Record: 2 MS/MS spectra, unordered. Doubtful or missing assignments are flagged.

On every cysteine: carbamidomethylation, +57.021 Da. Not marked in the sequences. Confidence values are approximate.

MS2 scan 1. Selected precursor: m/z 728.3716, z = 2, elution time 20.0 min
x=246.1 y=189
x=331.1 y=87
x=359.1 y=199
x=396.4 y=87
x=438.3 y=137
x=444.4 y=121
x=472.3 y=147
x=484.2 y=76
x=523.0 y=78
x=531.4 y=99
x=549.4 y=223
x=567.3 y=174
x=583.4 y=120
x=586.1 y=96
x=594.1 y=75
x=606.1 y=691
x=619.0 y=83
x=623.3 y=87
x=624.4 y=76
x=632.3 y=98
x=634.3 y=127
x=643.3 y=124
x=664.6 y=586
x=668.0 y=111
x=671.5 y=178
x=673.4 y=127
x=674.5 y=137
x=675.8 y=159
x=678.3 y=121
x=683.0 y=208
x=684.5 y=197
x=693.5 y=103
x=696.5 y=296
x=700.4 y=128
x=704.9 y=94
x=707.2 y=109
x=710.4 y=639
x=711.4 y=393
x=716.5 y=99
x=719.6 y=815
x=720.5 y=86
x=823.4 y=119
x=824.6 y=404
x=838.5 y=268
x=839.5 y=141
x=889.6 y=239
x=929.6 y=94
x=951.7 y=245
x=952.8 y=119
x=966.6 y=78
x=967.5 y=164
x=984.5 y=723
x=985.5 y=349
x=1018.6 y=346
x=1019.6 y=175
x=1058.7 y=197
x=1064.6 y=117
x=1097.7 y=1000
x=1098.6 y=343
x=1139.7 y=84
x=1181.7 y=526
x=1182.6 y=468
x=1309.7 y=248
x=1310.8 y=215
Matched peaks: 246.1 (b3), 359.1 (b4), 438.3 (y3), 444.4 (a5), 472.3 (b5), 549.4 (y4-18 or y8^2), 567.3 (y4), 606.1 (y9^2), 632.3 (b6), 671.5 (y10^2), 696.5 (y5), 719.6 (prec-18^2), 824.6 (y6), 889.6 (b8), 966.6 (y7-18), 967.5 (y7-17), 984.5 (y7), 985.5 (y7 iso1), 1018.6 (b9), 1019.6 (b9 iso1), 1097.7 (y8), 1098.6 (y8 iso1), 1181.7 (b10), 1182.6 (b10 iso1), 1309.7 (b11), 1310.8 (b11 iso1)
Potential peptides:
1. GGMILCKEEYKK (confident, 99%)

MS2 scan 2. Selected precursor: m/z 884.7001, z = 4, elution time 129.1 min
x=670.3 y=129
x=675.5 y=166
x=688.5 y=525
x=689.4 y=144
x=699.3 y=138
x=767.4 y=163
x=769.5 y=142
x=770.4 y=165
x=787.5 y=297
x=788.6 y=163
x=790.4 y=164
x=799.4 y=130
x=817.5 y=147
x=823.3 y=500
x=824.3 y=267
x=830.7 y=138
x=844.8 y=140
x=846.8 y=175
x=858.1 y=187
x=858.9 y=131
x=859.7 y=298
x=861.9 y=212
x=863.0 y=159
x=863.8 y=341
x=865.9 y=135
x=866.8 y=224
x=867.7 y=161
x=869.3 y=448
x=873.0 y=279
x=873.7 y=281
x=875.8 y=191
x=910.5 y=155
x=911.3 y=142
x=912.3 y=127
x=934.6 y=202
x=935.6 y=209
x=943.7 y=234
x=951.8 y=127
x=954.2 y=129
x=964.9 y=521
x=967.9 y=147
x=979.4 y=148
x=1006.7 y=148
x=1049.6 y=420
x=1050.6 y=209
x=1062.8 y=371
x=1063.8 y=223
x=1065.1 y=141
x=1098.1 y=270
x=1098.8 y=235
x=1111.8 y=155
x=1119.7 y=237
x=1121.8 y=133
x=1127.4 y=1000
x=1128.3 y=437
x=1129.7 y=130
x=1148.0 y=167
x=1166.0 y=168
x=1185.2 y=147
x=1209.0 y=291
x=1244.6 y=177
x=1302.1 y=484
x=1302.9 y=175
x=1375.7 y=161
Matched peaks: 688.5 (y6), 689.4 (y6 iso1), 769.5 (y7-18), 787.5 (y7), 788.6 (y7 iso1), 790.4 (y22^3 or b16^2), 934.6 (y8), 964.9 (b19^2), 1049.6 (y9), 1050.6 (y9 iso1), 1062.8 (b21^2), 1127.4 (b22^2), 1302.1 (b25^2)
Potential peptides:
1. LMVDM(ox)AHIAGLVAAGLHPNPVEYADFVTTTTHK (possible, 55%)
2. LM(ox)VDMAHIAGLVAAGLHPNPVEYADFVTTTTHK (possible, 45%)
Positional isomers that this scan does not fully resolve.

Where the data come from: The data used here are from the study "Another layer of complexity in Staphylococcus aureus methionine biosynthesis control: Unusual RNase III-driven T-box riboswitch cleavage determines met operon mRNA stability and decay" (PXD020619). Species sampled: Staphylococcus aureus subsp. aureus str. Newman. Sample details: strain: Newman; material: cells; medium: chemically defined medium without methionine; treatment: methionine addition after methionine deprivation; dose: 10 mM methionine; time: 60 min after methionine addition; method: Orbitrap Elite, label-free. Proteins were cut into peptides with trypsin. Fragmentation technique: CID. Fragment tolerance: 0.5 m/z.